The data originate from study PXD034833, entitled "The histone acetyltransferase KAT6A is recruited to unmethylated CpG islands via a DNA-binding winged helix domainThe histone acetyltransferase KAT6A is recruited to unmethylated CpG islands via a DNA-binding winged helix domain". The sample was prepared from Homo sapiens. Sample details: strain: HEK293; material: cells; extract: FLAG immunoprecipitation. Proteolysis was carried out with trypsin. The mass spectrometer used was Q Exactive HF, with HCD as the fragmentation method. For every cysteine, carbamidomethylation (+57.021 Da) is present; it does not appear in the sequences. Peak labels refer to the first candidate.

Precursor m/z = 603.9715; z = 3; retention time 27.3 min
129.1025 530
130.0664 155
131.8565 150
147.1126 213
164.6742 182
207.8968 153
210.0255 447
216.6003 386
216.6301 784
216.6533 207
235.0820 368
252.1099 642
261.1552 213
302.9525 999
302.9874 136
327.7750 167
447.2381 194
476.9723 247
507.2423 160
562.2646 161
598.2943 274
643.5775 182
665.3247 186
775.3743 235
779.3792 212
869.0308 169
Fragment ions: y1 (147.1126), y2 (261.1552), y3 (447.2381), y4 (562.2646), y6 (775.3743), b2 (252.1099), b7 (779.3792), y1-18 (129.1025), b2-17 (235.0820), prec-17(3+) (598.2943)
Top hit: NHGKLDNKQNVDWNK
Confidence: high
Modifications: none | Chemical formula: C77H120N26O25 | Mass error: +0.5 ppm | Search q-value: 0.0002 | Organism: Homo sapiens | Measured neutral mass: 1808.893 Da